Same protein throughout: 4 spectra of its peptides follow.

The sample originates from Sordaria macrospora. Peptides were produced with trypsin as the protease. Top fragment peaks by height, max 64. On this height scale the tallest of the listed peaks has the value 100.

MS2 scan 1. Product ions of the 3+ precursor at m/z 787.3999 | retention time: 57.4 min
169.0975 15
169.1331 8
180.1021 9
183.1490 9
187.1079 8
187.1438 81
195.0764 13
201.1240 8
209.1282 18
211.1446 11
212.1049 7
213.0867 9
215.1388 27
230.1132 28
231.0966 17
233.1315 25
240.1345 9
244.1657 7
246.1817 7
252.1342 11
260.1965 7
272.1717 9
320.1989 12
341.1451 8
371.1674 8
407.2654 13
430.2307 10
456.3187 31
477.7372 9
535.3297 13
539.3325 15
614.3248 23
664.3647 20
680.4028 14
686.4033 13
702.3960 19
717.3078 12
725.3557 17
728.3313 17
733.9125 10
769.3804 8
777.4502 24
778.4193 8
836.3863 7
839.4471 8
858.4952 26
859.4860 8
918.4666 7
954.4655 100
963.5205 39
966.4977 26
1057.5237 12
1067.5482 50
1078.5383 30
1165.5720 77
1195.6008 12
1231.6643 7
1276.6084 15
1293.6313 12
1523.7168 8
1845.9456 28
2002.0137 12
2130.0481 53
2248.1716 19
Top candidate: TQEVRPGADIQSDGEIEQFIK
Confidence in the match: very high, 99%
Fragment annotation:
954.4655: b9
1165.5720: y10
1067.5482: b10
963.5205: y8
1078.5383: y9
230.1132: b2
777.4502: y6
614.3248: b5
664.3647: y5
1276.6084: y11-NH3
407.2654: y3
535.3297: y4
1057.5237: y19-NH3++
1195.6008: b11
2002.0137: y18
1293.6313: y11
213.0867: b2-NH3
477.7372: b9++
839.4471: b8
341.1451: b3-H2O
260.1965: y2
212.1049: b2-H2O

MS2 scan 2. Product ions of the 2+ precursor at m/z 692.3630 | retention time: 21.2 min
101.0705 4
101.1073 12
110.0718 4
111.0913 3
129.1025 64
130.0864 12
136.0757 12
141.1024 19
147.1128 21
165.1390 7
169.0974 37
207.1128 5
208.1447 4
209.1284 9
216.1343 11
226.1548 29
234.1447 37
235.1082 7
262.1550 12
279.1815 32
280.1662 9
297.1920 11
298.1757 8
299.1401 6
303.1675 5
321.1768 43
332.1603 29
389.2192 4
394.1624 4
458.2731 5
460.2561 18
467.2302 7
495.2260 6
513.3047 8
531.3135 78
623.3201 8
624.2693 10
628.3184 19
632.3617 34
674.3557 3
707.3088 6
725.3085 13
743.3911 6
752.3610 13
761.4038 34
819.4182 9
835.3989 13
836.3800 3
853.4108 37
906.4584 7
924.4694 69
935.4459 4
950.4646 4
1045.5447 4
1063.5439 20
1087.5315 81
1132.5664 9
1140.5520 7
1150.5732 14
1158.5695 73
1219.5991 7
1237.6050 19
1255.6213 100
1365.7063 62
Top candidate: KPAYYETPLSSK
Confidence in the match: very high, 99%
Fragment annotation:
1255.6213: y11
1087.5315: y9
531.3135: y5
1158.5695: y10
924.4694: y8
129.1025: y1-H2O
321.1768: y3
234.1447: y2
853.4108: b7
169.0974: int PA
761.4038: y7
632.3617: y6
279.1815: b3-H2O
226.1548: b2
332.1603: int PAY
147.1128: y1
1063.5439: b9
141.1024: int PA-CO
1237.6050: b11
628.3184: y11++
460.2561: b4
1150.5732: b10
752.3610: b6
835.3989: b7-H2O
130.0864: y1-NH3
136.0757: immonium Y
101.1073: a1
297.1920: b3
216.1343: y2-H2O
624.2693: int PAYYE
1132.5664: b10-H2O
280.1662: b3-NH3
209.1284: b2-NH3
513.3047: y5-H2O
623.3201: b5
298.1757: int PLS
1219.5991: b11-H2O
906.4584: y8-H2O
1140.5520: y10-H2O
235.1082: int AY
743.3911: y7-H2O
495.2260: int PAYY
303.1675: y3-H2O
207.1128: int AY-CO
208.1447: b2-H2O
394.1624: int YET
950.4646: b8
1045.5447: b9-H2O
836.3800: b7-NH3

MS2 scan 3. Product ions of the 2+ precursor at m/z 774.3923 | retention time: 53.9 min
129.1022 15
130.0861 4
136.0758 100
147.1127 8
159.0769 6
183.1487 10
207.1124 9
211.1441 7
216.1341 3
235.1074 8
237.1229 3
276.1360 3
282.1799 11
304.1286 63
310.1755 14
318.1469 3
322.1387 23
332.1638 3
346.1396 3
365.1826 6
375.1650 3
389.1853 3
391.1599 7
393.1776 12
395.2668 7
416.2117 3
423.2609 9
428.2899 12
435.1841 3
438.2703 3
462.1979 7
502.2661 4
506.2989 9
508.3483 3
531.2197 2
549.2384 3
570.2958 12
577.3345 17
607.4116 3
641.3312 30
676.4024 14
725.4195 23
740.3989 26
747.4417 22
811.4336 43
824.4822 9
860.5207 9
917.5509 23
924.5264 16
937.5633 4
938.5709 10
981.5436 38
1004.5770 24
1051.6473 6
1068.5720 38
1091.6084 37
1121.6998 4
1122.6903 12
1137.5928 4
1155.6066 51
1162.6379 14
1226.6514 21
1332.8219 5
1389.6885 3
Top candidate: GTYASSGLAVAM(+15.99)LYK
Confidence in the match: very high, 99%
Fragment annotation:
136.0758: immonium Y
304.1286: b3-H2O
1155.6066: y11
811.4336: y7
1068.5720: y10
981.5436: y9
1091.6084: y11-CH4SO
641.3312: y5
740.3989: y6
1004.5770: y10-CH4SO
917.5509: y9-CH4SO
322.1387: b3
747.4417: y7-CH4SO
1226.6514: y12
577.3345: y5-CH4SO
924.5264: y8
129.1022: y1-H2O
1162.6379: y12-CH4SO
310.1755: y2
676.4024: y6-CH4SO
570.2958: y4
393.1776: b4
860.5207: y8-CH4SO
506.2989: y4-CH4SO
423.2609: y3
207.1124: int YA-CO
235.1074: int YA
147.1127: y1
462.1979: b5-H2O
159.0769: b2
365.1826: a4
130.0861: y1-NH3
1137.5928: y11-H2O
318.1469: int VAM(+15.99)
1389.6885: y13
332.1638: int AM(+15.99)L
375.1650: b4-H2O
389.1853: int AVAM(+15.99)
549.2384: b6-H2O

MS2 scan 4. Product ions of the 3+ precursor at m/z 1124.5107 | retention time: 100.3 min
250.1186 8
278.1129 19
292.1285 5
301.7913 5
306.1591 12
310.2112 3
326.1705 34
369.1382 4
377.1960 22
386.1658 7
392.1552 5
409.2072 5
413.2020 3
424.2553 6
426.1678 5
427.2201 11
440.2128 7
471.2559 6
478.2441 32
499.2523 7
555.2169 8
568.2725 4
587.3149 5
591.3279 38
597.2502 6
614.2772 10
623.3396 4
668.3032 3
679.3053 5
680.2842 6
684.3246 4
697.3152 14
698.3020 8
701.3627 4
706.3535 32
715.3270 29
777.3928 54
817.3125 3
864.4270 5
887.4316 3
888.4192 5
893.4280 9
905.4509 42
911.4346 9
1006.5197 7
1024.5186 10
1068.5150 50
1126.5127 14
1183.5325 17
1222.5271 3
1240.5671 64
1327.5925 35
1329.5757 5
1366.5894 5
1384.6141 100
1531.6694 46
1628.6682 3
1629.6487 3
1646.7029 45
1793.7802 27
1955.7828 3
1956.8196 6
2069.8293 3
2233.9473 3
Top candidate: SSNPLDTPVINYNYFDFGSGDYQADLTAMR
Confidence in the match: very high, 99%
Fragment annotation:
1384.6141: y13
1240.5671: y11
777.3928: y7
1068.5150: y9
1531.6694: y14
1646.7029: y15
905.4509: y8
591.3279: y5
1327.5925: y12
326.1705: int PLD
706.3535: y6
478.2441: y4
715.3270: b7
1793.7802: y16
377.1960: y3
278.1129: int NY
1183.5325: y10
697.3152: b7-H2O
306.1591: y2
427.2201: int PLDT
1024.5186: b10
614.2772: b6
893.4280: b9-H2O
911.4346: b9
698.3020: b7-NH3
250.1186: int NY-CO
555.2169: int NYNY
440.2128: int NPLD
1006.5197: b10-H2O
386.1658: b4
499.2523: b5
1956.8196: y17
597.2502: b6-NH3
424.2553: int PVIN
471.2559: a5
1366.5894: y13-H2O
888.4192: y8-NH3
426.1678: int YFD
292.1285: int YQ
587.3149: int PVINY
392.1552: int NYN
369.1382: b4-NH3
701.3627: int PVINYN
623.3396: int PLDTPV
887.4316: y8-H2O
310.2112: int PVI
413.2020: int DTPV
2233.9473: y19
1222.5271: y21-NH3++

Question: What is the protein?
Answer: Glucose-methanol-choline oxidoreductase N-terminal domain-containing protein (SMACR_05626, A0A8S8ZNN4).

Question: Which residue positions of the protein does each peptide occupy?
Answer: KPAYYETPLSSK (250-261), GTYASSGLAVAMLYK (442-456), SSNPLDTPVINYNYFDFGSGDYQADLTAMR (514-543), TQEVRPGADIQSDGEIEQFIK (560-580).

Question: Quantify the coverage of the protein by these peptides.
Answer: 78 of 654 residues covered (12%).